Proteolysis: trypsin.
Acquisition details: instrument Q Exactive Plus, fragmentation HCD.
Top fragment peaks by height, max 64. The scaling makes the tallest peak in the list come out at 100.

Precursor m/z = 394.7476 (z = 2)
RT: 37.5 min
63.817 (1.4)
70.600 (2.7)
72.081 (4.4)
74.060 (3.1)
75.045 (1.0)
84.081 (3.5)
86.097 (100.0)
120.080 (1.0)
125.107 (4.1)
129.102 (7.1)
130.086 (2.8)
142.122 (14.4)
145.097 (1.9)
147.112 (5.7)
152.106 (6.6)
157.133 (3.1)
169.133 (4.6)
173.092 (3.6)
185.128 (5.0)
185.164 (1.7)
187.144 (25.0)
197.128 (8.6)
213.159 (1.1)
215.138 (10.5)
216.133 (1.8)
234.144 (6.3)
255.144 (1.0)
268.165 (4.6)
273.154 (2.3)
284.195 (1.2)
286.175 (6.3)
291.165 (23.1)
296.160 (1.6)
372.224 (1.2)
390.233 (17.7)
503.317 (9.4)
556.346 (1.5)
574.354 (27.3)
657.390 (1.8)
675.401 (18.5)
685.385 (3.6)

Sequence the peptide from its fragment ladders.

The precursor has m/z 394.7476 and charge 2+, which gives a neutral mass of 787.481 Da.

y ladder, starting at 19.018 for water plus a proton, read from the C-terminus:
y1 147.112: +128.094 = K
y2 234.144: +87.032 = S
y3 291.165: +57.021 = G
y4 390.233: +99.068 = V
y5 503.317: +113.084 = L/I
y6 574.354: +71.037 = A
y7 675.401: +101.047 = T
Difference between MH+ and the last y ion: 113.09 = L/I

b series, reading in from the N-terminus, initial value a proton (1.007):
b2 215.138: +214.131 = a gap (could be L/I + T, in either order)
b3 286.175: +71.037 = A

The matching sequence is LTALVGSK, which has a calculated mass of 787.480 Da. Note that the steps do not separate L from I.

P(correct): 99%
Annotated peaks: 72.08 (immonium V), 74.06 (immonium T), 84.08 (immonium K-NH3), 86.10 (immonium L/I), 129.10 (y1-H2O), 130.09 (y1-NH3), 145.10 (internal TA-CO), 147.11 (y1), 157.13 (internal AL-CO), 173.09 (internal TA), 185.13 (internal AL), 185.16 (internal LV-CO), 187.14 (a2), 197.13 (b2-H2O), 213.16 (internal LV), 215.14 (b2), 216.13 (y2-H2O), 234.14 (y2), 268.17 (b3-H2O), 273.15 (y3-H2O), 284.20 (internal ALV), 286.18 (b3), 291.17 (y3), 372.22 (y4-H2O), 390.23 (y4), 503.32 (y5), 556.35 (y6-H2O), 574.35 (y6), 657.39 (y7-H2O), 675.40 (y7)